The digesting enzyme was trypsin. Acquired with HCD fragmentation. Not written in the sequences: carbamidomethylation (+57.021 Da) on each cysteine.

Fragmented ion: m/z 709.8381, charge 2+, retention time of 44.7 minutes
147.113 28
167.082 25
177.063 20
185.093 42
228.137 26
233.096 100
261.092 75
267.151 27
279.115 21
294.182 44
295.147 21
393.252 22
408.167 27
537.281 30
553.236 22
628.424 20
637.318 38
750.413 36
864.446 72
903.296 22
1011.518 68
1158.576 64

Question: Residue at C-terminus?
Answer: Lysine, symbol K.

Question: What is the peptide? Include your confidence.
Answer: EMFFNLEDVFK - 99%

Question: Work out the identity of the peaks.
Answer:
a2	233.096
b2	261.092
y7	864.446
y8	1011.518
y9	1158.576
y2	294.182
y5	637.318
y6	750.413
y1	147.113
FF-CO internal	267.151
NL internal	228.137
y3	393.252
MF internal	279.115
FF internal	295.147

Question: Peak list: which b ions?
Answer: b2.

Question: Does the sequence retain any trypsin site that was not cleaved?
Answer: Count: 0.